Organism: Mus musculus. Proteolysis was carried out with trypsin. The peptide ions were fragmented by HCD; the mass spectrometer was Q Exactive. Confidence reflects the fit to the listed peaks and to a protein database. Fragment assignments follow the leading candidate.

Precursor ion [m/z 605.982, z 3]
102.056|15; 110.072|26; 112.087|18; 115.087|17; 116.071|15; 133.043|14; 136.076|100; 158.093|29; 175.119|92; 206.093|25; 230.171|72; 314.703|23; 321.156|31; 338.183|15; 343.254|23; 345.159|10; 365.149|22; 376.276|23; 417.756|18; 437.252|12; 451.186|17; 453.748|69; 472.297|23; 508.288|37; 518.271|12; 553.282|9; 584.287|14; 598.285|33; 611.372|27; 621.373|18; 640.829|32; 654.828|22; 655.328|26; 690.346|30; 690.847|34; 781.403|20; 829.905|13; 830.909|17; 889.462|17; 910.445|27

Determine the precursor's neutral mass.
That works out to 1814.924 Da: (m/z − 1.00728) × 3.

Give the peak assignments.
175.119: y1 +R; 338.183: y2 +Y; 437.252: y3 +V; 508.288: y4 +A; 621.373: y5 +L; 781.403: y6 +C(cam); 910.445: y7 +E; 343.254: b1 +(tmt)-L; 472.297: b2 +E; 314.703: b3^2 +R; 453.748: b5^2 +YD; 518.271: b6^2 +E; 598.285: b7^2 +C(cam); 654.828: b8^2 +L; 690.346: b9^2 +A; 158.093: y1-17; 321.156: y2-17; 611.372: b3-17; 889.462: b5-17; 345.159: internal C(cam)LA; 102.056: imm(E); 112.087: imm(R-17); 133.043: imm(C(cam)); 136.076: imm(Y); 230.171: intact tag; 655.328: b8^2 13C; 690.847: b9^2 13C

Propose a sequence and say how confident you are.
(tmt)-LERYDEC(cam)LAVYR (prob. 99%)

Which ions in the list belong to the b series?
b1, b2, b3, b5, b6, b7, b8 and b9.

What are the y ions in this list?
y1, y2, y3, y4, y5, y6 and y7.

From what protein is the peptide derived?
Signal recognition particle subunit SRP72 (Srp72, F8VQC1), residues 122 to 133.

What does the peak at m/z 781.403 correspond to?
The peak at m/z 781.403 is assigned to y6, which represents the last 6 residues (CLAVYR), charge 1+.